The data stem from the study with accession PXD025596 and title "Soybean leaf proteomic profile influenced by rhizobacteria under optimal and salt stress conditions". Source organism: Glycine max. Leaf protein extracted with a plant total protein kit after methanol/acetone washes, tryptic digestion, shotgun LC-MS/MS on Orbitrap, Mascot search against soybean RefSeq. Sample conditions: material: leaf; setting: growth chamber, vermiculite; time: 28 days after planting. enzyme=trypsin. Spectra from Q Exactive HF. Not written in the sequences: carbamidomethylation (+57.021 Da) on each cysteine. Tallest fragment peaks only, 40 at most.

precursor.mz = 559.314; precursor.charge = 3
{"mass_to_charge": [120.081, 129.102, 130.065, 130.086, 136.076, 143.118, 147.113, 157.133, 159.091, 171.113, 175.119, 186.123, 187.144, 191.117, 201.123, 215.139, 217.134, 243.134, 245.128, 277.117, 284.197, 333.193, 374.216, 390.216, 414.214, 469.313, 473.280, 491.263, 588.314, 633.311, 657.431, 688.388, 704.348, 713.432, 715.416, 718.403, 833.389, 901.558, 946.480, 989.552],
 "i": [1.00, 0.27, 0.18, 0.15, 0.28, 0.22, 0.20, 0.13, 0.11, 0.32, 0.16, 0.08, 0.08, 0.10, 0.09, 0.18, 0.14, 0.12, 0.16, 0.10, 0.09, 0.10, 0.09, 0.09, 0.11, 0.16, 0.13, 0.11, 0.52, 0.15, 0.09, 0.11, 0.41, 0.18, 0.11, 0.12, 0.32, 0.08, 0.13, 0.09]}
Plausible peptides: {"KLNLPFFEVPTGWK": "99%"}
Modifications: none; Share of listed intensity explained: 43%; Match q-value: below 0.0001; Organism: Glycine max; Precursor neutral mass: 1674.920 Da
Fragment matches:
Imm-F: 120.081
y1-H2O: 129.102
y1-NH3: 130.086
y1: 147.113
Imm-W: 159.091
y2: 333.193
y3: 390.216
b4: 469.313
y4: 491.263
y5: 588.314
b6: 713.432
y8-NH3: 946.480
b8: 989.552
Probably mixed in: VALEACVQAR (2+, m/z 558.79): b2 171.113, y1 175.119, b3 284.197, y3 374.216, y4 473.280, y5 633.311, y6 704.348, y7 833.389